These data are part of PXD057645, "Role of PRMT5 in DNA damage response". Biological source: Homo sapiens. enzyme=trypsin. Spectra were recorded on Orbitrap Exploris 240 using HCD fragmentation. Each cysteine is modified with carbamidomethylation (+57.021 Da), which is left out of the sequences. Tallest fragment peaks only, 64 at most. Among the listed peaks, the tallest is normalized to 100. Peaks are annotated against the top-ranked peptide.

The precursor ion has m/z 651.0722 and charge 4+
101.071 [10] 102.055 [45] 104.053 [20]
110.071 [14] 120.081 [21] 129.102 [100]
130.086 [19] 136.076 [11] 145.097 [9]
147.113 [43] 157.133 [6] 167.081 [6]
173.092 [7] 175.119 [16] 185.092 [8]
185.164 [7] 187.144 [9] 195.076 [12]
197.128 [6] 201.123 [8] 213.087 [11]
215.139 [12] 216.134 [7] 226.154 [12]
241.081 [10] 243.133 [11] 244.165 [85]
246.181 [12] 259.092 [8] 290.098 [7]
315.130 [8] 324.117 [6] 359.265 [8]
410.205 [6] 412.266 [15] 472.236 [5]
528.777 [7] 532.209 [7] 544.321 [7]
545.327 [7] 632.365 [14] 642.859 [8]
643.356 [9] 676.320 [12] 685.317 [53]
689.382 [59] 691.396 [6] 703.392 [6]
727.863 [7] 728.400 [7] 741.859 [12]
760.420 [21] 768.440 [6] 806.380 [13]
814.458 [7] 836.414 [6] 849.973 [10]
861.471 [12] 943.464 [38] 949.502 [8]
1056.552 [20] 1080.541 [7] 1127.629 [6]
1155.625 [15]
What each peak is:
129.102,y1-H2O
244.165,y2
689.382,y7
685.317,b12++
102.055,imm(E)
147.113,y1
760.420,y8
120.081,imm(F)
104.053,imm(M)
130.086,y1-NH3
632.365,y6
806.380,b14++
215.139,int(EL-CO)
741.859,b13++
861.471,y9
226.154,y2-H2O
676.320,b12-H2O++
243.133,int(EL)
241.081,int(EE-H2O)
145.097,int(TA-CO)
949.502,b8
201.123,int(SI)
259.092,int(EE)
173.092,int(TA)
290.098,int(SSD)
1080.541,b9
545.327,y5
216.134,b2
836.414,b7
Peptide: KSFSKEELMSSDLEETAGSTSIPK (0.99)
Mods: none | Molecular formula: C110H181N27O43S | Calculated mass: 2600.2527 Da | Error: +2.7 ppm | Bond coverage: 14 of 23 | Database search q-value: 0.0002 | Protein: Nucleolar protein 56 (NOP56, O00567)